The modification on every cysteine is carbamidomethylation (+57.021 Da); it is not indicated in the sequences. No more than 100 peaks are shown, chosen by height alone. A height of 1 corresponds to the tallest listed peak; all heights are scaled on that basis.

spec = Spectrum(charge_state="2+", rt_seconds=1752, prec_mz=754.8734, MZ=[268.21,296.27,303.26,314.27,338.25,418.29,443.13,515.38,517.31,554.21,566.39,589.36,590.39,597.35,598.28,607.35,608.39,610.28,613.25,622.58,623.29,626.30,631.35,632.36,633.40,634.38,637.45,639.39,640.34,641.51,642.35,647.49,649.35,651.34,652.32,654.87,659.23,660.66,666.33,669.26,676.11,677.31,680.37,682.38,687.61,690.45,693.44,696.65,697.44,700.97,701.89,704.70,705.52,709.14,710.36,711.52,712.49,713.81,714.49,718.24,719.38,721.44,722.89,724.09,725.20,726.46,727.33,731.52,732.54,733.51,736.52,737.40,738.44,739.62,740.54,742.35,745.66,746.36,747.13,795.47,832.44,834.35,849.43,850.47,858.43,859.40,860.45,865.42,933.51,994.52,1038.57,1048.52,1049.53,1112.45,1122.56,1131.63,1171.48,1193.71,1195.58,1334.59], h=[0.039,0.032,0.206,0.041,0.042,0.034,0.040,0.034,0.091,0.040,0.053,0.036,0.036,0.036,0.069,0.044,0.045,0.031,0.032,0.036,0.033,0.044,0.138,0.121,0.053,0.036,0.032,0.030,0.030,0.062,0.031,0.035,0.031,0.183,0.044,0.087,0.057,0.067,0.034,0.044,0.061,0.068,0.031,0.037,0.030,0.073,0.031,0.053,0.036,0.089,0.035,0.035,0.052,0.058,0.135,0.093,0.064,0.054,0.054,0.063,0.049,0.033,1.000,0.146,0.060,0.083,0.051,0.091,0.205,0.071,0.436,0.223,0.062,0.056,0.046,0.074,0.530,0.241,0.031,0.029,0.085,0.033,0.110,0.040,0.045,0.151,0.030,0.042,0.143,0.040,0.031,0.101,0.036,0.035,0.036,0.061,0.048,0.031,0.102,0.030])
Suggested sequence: [+42.0106]-GTIM[+15.9949]DTTVDVDKR (prob. 75%)
Neutral mass: 1507.732 Da
Fragment matches:
ion	m/z
b3-H2O	296.27
y2	303.26
b3	314.27
y3	418.29
b4-H2O	443.13
y4	517.31
y5	632.36
y5 iso1	633.40
y11²⁺	654.87
b6-H2O	659.23
b6	677.31
y6	731.52
parent-H2O²⁺	745.66
y7	832.44
a8	849.43
b8-H2O	859.40
b8-H2O iso1	860.45
y8	933.51
y9	1048.52
y9 iso1	1049.53
y10	1195.58
b12	1334.59

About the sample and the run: Conditions of this sample: run type: standard; material: synthetic tryptic peptide pool. MS2 spectra: CID, acquired on Orbitrap Fusion ETD. Fragment masses are of low resolution, good to about 0.5 m/z. The sample consists of synthetic peptides.